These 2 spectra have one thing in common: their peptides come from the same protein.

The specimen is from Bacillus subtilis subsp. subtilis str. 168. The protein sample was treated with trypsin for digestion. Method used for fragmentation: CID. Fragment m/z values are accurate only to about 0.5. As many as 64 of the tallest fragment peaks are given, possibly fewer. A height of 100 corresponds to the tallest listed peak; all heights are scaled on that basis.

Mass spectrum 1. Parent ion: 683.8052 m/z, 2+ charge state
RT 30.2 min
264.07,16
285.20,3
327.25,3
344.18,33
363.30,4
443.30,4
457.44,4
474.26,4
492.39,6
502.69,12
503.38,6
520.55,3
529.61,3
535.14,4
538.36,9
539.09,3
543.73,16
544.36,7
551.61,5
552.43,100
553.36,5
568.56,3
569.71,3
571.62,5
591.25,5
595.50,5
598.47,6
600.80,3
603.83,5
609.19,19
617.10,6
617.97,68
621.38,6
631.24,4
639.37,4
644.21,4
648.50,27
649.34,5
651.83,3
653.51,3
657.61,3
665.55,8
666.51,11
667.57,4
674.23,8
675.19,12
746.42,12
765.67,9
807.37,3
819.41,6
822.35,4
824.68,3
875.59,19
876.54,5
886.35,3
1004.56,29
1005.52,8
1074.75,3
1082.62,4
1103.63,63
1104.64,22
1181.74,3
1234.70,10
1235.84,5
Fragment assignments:
264.07,y2
285.20,b2
363.30,y3
474.26,y4-H2O
492.39,y4
552.43,b9^2
617.97,b10^2
621.38,y5
746.42,b6
822.35,y7-NH3
875.59,b7
876.54,b7 M+1
1004.56,b8
1005.52,b8 M+1
1082.62,y9
1103.63,b9
1104.64,b9 M+1
1234.70,b10
1235.84,b10 M+1
What it could be:
- RQENFAEEVMN | 99%

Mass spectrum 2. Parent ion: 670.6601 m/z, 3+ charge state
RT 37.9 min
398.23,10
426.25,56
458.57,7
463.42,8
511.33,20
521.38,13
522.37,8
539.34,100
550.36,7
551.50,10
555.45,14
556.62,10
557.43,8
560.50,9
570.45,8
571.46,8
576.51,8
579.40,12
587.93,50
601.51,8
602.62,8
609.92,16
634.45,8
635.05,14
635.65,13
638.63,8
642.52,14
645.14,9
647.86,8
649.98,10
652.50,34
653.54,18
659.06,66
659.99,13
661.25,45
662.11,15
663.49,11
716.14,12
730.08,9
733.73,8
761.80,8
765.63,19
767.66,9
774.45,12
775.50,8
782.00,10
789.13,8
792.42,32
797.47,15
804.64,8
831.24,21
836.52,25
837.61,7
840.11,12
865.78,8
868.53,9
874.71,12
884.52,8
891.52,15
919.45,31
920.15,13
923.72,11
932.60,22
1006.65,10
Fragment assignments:
463.42,y4
539.34,y10^2
550.36,b5
560.50,b11^2
587.93,y11^2
609.92,b12^2
638.63,y12^2
663.49,y6
774.45,b15^2 or y7-H2O
792.42,y7
836.52,b8
837.61,b8 M+1
840.11,b16^2
868.53,b17^2
891.52,y8
932.60,b18^2
1006.65,y9
What it could be:
- ADHLLANTPADVEEAMGQK | 99%

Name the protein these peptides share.
Elongation factor Ts (tsf, P80700).

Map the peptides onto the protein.
ADHLLANTPADVEEAMGQK (96-114), RQENFAEEVMN (279-289).

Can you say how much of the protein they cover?
The peptides cover 30 of the 293 residues, i.e. 10%.